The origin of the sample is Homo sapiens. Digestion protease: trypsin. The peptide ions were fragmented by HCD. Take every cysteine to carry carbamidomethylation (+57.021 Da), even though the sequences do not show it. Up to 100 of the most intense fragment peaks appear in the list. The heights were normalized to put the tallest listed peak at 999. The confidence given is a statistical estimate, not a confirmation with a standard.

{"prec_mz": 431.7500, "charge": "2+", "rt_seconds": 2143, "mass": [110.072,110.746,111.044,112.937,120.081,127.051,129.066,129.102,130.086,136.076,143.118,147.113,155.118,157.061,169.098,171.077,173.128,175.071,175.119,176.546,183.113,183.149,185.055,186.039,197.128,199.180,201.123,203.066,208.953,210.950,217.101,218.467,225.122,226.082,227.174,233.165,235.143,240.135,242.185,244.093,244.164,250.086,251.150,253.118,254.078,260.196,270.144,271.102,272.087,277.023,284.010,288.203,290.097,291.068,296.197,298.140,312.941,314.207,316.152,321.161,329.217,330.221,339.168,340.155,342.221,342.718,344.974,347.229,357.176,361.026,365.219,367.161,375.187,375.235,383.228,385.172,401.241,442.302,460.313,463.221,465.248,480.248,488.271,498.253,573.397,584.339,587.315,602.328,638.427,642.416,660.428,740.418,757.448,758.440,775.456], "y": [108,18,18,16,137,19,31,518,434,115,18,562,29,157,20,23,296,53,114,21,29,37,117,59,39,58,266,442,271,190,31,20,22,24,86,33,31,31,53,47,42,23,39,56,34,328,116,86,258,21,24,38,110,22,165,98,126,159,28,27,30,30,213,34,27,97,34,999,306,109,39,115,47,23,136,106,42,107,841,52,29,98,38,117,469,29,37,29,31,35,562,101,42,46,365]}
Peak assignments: y1 147.113, y2 260.196, y3 347.229, y4 460.313, y5 573.397, y6 660.428, y7 775.456, b2 203.066, b3 290.097, y1-H2O 129.102, y1-NH3 130.086, y2-H2O 242.185, y3-H2O 329.217, y4-H2O 442.302, y6-H2O 642.416, y7-H2O 757.448, b2-H2O 185.055, b2-NH3 186.039, b3-H2O 272.087, b4-H2O 385.172, b5-H2O 498.253, a2 175.071, internal-SL-CO 173.128, internal-SL-H2O 183.113, internal-LI-CO 199.180, internal-SL 201.123, internal-LI 227.174, internal-SLI-H2O 296.197, internal-N[Deamidated]SL-H2O 298.140, internal-SLI 314.207, internal-N[Deamidated]SL 316.152, internal-SLIS 401.241
Shortlist:
1. SN[Deamidated]SLISIK (90%)
Intensity explained: 66%
Bonds covered: 7 of 7
Source protein: U5 small nuclear ribonucleoprotein 200 kDa helicase (SNRNP200, O75643)
Species: Homo sapiens
Neutral mass: 861.485 Da